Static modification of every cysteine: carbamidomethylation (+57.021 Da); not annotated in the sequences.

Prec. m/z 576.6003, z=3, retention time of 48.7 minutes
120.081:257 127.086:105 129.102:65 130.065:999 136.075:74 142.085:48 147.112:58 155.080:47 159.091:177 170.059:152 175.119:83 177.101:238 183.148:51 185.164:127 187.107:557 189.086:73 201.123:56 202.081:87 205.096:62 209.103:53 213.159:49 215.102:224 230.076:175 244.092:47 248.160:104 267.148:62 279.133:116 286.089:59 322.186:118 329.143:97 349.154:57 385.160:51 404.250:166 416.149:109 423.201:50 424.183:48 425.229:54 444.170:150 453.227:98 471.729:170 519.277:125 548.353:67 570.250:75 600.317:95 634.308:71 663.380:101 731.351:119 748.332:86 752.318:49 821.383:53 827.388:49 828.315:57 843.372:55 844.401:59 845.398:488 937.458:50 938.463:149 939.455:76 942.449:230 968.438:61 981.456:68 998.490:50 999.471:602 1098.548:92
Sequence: DVNDWVGPPNDN(+0.98)GVTK
Match confidence: 99%
Next best: none
Elemental formula: C74H110N20O28
Mass error: -0.4 ppm
Backbone bonds with an ion: 12 of 15
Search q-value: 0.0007
Source protein: Alpha-amylase 1A (AMY1A, P0DUB6)
Protein positions: 368-383
Species: Homo sapiens
Order not shown by the fragments: D1-V2, P9-N10, G13-V14
Assigned peaks: 127.09 internal GP-CO; 129.10 y1-H2O; 147.11 y1; 155.08 internal GP; 159.09 W immonium; 187.11 a2; 201.12 internal VT; 202.08 internal ND-CO; 215.10 b2; 230.08 internal ND; 248.16 y2; 329.14 b3; 404.25 y4; 423.20 y8 2+; 424.18 internal PPND; 444.17 b4; 471.73 y9 2+; 519.28 y5; 634.31 y6; 827.39 y8-H2O; 845.40 y8; 942.45 y9; 981.46 y10-H2O; 999.47 y10; 1098.55 y11

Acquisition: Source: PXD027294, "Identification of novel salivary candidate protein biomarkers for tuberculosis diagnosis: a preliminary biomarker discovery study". Derived from Homo sapiens. Recorded for this sample: material: saliva. Proteolysis was carried out with trypsin. MS/MS on Q Exactive, fragmentation by HCD.